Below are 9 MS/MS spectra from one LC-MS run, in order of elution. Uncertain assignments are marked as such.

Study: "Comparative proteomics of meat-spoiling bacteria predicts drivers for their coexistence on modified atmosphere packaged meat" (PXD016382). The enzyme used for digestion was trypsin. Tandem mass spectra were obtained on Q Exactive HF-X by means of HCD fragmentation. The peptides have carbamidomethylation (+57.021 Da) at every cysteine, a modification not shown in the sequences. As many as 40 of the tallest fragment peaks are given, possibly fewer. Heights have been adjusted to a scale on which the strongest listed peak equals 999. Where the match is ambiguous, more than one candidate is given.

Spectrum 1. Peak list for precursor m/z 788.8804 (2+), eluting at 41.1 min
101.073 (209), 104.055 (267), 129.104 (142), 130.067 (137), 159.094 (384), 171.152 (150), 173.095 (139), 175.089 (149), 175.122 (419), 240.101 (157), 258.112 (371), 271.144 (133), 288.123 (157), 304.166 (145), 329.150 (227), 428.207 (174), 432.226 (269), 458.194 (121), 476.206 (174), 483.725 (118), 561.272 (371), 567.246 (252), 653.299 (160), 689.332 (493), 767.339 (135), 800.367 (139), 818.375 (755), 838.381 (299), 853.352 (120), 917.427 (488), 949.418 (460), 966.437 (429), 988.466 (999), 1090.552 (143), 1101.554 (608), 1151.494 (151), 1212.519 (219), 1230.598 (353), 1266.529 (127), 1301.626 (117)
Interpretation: SSTAELAN[Ammonia-loss]ETCAAIR
Confidence in the match: speculative
Matched peaks: 175.122 -> y1; 917.427 -> y8; 988.466 -> y9; 1101.554 -> y10; 1230.598 -> y11; 1301.626 -> y12; 476.206 -> b5; 258.112 -> b3-H2O; 329.150 -> b4-H2O; 458.194 -> b5-H2O

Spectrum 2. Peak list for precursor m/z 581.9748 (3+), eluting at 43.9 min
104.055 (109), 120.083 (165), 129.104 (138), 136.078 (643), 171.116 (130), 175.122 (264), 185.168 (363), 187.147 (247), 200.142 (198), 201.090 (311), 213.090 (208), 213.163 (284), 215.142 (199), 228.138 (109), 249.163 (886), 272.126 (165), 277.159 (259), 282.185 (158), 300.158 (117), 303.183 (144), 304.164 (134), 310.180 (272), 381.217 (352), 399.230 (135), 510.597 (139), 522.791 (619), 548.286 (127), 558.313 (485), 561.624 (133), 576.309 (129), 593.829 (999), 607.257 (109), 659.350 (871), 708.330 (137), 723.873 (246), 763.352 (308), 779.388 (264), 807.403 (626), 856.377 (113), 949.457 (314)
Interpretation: TLT[Dehydrated]EMAAPSGFERPVR
Confidence in the match: speculative
Matched peaks: 175.122 -> y1; 522.791 -> y9(2+); 558.313 -> y10(2+); 593.829 -> y11(2+); 659.350 -> y12(2+); 723.873 -> y13(2+); 510.597 -> y14(3+); 215.142 -> b2; 779.388 -> b8-H2O; 187.147 -> a2; 104.055 -> imm(M); 120.083 -> imm(F)

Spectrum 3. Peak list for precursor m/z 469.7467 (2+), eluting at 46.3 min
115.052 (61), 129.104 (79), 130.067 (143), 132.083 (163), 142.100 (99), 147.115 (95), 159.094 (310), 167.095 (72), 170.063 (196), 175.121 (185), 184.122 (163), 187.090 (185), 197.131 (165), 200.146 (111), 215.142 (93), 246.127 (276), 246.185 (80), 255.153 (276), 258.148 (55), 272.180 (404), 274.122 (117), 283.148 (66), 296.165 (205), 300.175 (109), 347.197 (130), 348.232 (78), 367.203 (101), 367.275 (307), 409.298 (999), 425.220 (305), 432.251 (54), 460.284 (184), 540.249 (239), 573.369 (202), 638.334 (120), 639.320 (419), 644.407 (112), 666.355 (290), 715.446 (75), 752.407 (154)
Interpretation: WLVN[Deamidated]YSR
Confidence in the match: firm
Mods: deamidation on N4
Matched peaks: 175.121 -> y1; 425.220 -> y3; 540.249 -> y4; 639.320 -> y5; 752.407 -> y6; 300.175 -> b2; 272.180 -> a2; 159.094 -> imm(W)

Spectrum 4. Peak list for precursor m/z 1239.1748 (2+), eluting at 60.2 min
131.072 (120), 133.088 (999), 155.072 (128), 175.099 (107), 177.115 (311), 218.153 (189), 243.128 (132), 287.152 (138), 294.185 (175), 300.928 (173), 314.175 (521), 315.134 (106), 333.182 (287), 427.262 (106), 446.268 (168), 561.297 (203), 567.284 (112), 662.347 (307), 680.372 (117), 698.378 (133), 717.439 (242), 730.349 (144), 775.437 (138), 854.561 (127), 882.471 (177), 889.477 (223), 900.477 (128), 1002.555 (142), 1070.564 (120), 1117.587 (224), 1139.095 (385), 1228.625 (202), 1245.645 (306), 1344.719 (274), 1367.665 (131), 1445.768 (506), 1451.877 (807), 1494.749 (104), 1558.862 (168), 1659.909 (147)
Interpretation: VVDLSTTTTLTVQDLNLTDIDAK via the M+1 peak
Confidence in the match: firm
Mods: none
Source protein: DUF2479 domain-containing protein (CNY62_01450, A0A1D2KT36)
Matched peaks: 218.153 -> y2; 333.182 -> y3; 446.268 -> y4; 561.297 -> y5; 662.347 -> y6; 775.437 -> y7; 889.477 -> y8; 1002.555 -> y9; 1117.587 -> y10; 1245.645 -> y11; 1344.719 -> y12; 1445.768 -> y13; 1558.862 -> y14; 1659.909 -> y15; 314.175 -> b3; 427.262 -> b4; 1228.625 -> y11-NH3; 698.378 -> b7-H2O; 900.477 -> b9-H2O

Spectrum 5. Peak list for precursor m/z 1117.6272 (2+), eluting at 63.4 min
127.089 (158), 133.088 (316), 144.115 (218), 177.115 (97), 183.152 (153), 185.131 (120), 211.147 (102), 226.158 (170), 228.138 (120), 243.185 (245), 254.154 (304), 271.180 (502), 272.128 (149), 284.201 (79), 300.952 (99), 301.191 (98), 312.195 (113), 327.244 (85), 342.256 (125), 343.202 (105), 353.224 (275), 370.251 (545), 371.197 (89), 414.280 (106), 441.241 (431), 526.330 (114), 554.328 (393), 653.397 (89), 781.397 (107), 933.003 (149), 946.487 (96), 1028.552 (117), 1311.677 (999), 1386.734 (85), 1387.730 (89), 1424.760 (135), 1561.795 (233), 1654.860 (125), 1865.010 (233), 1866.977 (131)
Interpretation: [Carbamyl]-KVVPITEIPADWEALDIGPK
Confidence in the match: speculative
Alternative assignments: K[Carbamyl]VVPITEIPADWEALDIGPK (speculative)
Same sequence; the site is what is uncertain.
Matched peaks, assuming the first: 301.191 -> y3; 414.280 -> y4; 1028.552 -> y9; 1311.677 -> y12; 1424.760 -> y13; 1654.860 -> y15; 1865.010 -> y17; 933.003 -> y17(2+); 271.180 -> b2; 370.251 -> b3; 226.158 -> y2-H2O; 254.154 -> b2-NH3; 353.224 -> b3-NH3; 144.115 -> a1; 243.185 -> a2; 342.256 -> a3; 183.152 -> internal PI-CO; 185.131 -> internal AL; 211.147 -> internal PI; 312.195 -> internal PIT; 441.241 -> internal PITE; 554.328 -> internal PITEI

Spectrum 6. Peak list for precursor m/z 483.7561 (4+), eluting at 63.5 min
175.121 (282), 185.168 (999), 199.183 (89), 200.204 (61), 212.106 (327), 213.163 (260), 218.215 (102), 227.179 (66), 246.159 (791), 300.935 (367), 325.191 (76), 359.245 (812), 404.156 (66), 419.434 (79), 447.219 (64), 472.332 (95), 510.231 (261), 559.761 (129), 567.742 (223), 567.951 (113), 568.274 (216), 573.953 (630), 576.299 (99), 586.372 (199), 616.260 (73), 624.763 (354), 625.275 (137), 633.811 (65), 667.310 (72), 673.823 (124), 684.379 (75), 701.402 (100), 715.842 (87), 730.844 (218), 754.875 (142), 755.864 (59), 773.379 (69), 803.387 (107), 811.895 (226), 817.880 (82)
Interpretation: IVPNIEDAEVLDNLLAR with a calcium ion in place of two protons (+37.947 Da) (unlocalised)
Confidence in the match: good
Source protein: Component of an iron-sulfur oxidase (lutB, A0A1D2KNF7)
Matched peaks: 175.121 -> y1; 246.159 -> y2; 359.245 -> y3; 472.332 -> y4; 586.372 -> y5; 701.402 -> y6; 576.299 -> y10(2+); 633.811 -> y11(2+); 754.875 -> y13(2+); 811.895 -> y14(2+); 213.163 -> b2; 684.379 -> y6-NH3; 803.387 -> y14-NH3(2+); 185.168 -> a2; 199.183 -> internal LL-CO; 212.106 -> internal PN; 227.179 -> internal LL; 325.191 -> internal PNI

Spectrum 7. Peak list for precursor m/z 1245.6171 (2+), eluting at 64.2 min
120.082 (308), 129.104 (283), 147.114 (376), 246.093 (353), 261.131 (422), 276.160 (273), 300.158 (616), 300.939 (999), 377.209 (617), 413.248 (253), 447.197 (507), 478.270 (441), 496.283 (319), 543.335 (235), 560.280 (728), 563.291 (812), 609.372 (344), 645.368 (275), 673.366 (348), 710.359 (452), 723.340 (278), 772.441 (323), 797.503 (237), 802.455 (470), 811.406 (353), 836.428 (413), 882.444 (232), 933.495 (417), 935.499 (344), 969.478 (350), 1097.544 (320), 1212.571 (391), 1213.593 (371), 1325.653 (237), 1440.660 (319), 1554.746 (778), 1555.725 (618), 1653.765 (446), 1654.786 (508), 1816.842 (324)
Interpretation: IGELM[Oxidation]LYVNDLDQSATFWTEK via the M+1 peak
Confidence in the match: fair
Alternative assignments: IGELM[Oxidation]LYVN[Deamidated]DLDQSATFWTEK (speculative)
The 1 Da shift has two readings: isotope or deamidation.
Source protein: Glyoxalase/bleomycin resistance/extradiol dioxygenase family protein (CNY62_04665, A0A1D2LUW3)
Matched peaks, assuming the first: 147.114 -> y1; 276.160 -> y2; 377.209 -> y3; 563.291 -> y4; 710.359 -> y5; 811.406 -> y6; 882.444 -> y7; 969.478 -> y8; 1097.544 -> y9; 1212.571 -> y10; 1325.653 -> y11; 1440.660 -> y12; 1554.746 -> y13; 1653.765 -> y14; 1816.842 -> y15; 300.158 -> b3; 413.248 -> b4; 560.280 -> b5; 673.366 -> b6; 836.428 -> b7; 935.499 -> b8; 129.104 -> y1-H2O; 496.283 -> b5-CH4SO; 609.372 -> b6-CH4SO; 645.368 -> a6; 261.131 -> internal LM[Oxidation]; 447.197 -> internal GELM[Oxidation]; 120.082 -> imm(F)

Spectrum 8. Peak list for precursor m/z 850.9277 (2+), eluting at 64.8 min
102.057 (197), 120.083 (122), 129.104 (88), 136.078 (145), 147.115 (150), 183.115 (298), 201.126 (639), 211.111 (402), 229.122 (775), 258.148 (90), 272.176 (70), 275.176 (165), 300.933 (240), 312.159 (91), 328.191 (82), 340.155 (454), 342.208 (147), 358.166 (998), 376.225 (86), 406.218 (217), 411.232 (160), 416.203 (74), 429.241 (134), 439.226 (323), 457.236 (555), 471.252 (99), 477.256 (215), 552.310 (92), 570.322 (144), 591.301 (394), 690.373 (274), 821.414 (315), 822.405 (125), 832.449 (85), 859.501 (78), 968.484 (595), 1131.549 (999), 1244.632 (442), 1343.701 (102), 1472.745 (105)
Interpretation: EVEVIYFMVNAMQK
Confidence in the match: good
Mods: none
Source protein: GTPase Era (era, A0A2X0PX26)
Matched peaks: 147.115 -> y1; 275.176 -> y2; 406.218 -> y3; 477.256 -> y4; 591.301 -> y5; 690.373 -> y6; 821.414 -> y7; 968.484 -> y8; 1131.549 -> y9; 1244.632 -> y10; 1343.701 -> y11; 1472.745 -> y12; 229.122 -> b2; 358.166 -> b3; 457.236 -> b4; 570.322 -> b5; 129.104 -> y1-H2O; 258.148 -> y2-NH3; 211.111 -> b2-H2O; 340.155 -> b3-H2O; 439.226 -> b4-H2O; 552.310 -> b5-H2O; 102.057 -> a1; 201.126 -> a2; 429.241 -> a4; 328.191 -> internal VEV; 342.208 -> internal EVI; 416.203 -> internal MVNA; 120.083 -> imm(F); 136.078 -> imm(Y)

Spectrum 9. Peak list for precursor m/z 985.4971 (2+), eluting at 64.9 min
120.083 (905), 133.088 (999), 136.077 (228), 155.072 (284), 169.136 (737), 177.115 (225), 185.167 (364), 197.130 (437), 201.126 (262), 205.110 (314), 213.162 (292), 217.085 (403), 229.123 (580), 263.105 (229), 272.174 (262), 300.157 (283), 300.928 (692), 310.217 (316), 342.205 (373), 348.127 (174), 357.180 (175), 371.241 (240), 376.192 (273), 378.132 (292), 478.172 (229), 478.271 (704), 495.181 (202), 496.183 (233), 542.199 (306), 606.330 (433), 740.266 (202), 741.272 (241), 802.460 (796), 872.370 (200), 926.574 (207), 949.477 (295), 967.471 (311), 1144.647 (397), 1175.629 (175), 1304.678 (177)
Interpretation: TMDFGIEMAEQVVFVPR via the M+1 peak
Confidence in the match: tentative
Matched peaks: 272.174 -> y2; 371.241 -> y3; 1175.629 -> y10; 1304.678 -> y11; 348.127 -> b3; 478.271 -> y8-H2O(2+); 120.083 -> imm(F)